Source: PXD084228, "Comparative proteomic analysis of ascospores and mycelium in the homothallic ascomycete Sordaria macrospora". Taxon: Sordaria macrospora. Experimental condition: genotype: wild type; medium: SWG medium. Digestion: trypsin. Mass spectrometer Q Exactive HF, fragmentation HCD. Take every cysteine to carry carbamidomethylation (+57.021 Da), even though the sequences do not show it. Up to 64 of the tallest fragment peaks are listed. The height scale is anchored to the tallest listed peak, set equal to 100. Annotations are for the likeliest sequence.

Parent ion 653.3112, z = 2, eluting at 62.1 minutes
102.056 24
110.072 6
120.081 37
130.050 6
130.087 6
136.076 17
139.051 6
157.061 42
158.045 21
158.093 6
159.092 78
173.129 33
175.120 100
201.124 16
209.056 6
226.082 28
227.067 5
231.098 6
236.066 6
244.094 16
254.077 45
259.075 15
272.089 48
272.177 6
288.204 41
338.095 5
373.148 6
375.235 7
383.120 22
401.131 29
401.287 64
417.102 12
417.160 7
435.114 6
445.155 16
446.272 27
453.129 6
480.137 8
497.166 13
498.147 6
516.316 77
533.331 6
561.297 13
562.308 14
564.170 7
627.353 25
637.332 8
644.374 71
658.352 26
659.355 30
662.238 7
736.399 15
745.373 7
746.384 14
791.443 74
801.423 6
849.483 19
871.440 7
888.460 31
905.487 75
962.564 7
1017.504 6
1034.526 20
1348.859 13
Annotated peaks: 175.120 = y_1 +R, 288.204 = y_2 +L, 401.287 = y_3 +L, 516.316 = y_4 +D, 644.374 = y_5 +Q, 791.443 = y_6 +F, 905.487 = y_7 +N, 1034.526 = y_8 +E, 158.045 = b_1 +[Formyl]-E, 272.089 = b_2 +N, 401.131 = b_3 +E, 662.238 = b_5 +NF, 158.093 = y_1-17, 627.353 = y_5-17, 888.460 = y_7-17, 1017.504 = y_8-17, 254.077 = b_2-18, 383.120 = b_3-18, 497.166 = b_4-18, 498.147 = b_4-17, 130.050 = a_1, 244.094 = a_2, 102.056 = immonium E, 120.081 = immonium F
Top hit: [Formyl]-ENENFQDLLR
Certainty: 85%
Modifications: formylation on the N-terminus
Molecular formula: C55H84N16O21
Calculated mass: 1304.5997 Da
Bond coverage: 9 of 9
Protein match: Citrate synthase (SMACR_05990, A0A8S8ZT26)
Species: Sordaria macrospora
Neutral mass: 1304.608 Da
Order taken from the database: none